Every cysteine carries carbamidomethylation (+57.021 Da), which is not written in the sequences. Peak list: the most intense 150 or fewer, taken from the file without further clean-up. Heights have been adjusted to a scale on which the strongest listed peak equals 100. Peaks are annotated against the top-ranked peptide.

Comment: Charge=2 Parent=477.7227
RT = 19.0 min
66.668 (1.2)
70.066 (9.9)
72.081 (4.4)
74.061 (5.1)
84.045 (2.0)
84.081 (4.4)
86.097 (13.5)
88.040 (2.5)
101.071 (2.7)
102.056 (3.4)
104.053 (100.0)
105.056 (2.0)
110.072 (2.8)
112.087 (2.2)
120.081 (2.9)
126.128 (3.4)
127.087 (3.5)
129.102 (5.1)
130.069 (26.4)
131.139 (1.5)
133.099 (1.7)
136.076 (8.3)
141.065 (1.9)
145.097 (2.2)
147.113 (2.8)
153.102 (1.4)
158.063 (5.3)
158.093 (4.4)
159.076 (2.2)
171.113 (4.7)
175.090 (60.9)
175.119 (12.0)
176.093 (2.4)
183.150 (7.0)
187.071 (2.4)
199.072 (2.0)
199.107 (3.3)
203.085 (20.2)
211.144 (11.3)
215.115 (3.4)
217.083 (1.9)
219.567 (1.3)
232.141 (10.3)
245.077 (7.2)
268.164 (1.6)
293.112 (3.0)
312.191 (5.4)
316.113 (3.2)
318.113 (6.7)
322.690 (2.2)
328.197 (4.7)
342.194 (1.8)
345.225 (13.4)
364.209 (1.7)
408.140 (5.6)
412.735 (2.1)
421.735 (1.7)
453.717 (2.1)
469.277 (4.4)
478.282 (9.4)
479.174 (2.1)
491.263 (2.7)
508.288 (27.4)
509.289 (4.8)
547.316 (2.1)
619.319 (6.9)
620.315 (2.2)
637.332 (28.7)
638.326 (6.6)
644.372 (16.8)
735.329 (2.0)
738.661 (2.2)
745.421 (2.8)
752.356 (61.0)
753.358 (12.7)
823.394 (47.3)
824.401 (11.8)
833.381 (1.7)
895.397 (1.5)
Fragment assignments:
y1 175.119
y2 232.141
y3 345.225
y4 508.288
y5 637.332
y6 752.356
y7 823.394
b2 203.085
b3 318.113
y1-NH3 158.093
y2-NH3 215.115
y3-NH3 328.197
y4-NH3 491.263
y5-H2O 619.319
y6-NH3 735.329
a2 175.090
internal-AD-CO 159.076
internal-LG 171.113
internal-AD 187.071
internal-DE-CO 217.083
internal-DE 245.077
internal-EY 293.112
internal-ADE 316.113
internal-DEY 408.140
internal-ADEY 479.174
E-H2O immonium 84.045
L/I immonium 86.097
D immonium 88.040
E immonium 102.056
M immonium 104.053
R-NH3 immonium 112.087
Y immonium 136.076
M immonium+i 105.056
a2+i 176.093
y4+i 509.289
y6+i 753.358
y7+i 824.401
Peptide candidates: {"MADEYLGR": 0.99}
Modified residues: none
Chemical formula: C40H63N11O14S
Calculated monoisotopic mass: 953.4277 Da
Mass error: +3.3 ppm
Matched intensity: 74%
Bonds covered: 7 of 7
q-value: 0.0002
Species: Anaerostipes caccae
Measured neutral mass: 953.431 Da
Order not fixed by the main ion series: none

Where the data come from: The study's record names Anaerostipes caccae and Pseudoramibacter alactolyticus. Sample conditions: material: cells; time: mid-exponential phase. Proteins were digested with trypsin. Precursors were fragmented using HCD; instrument: Q Exactive.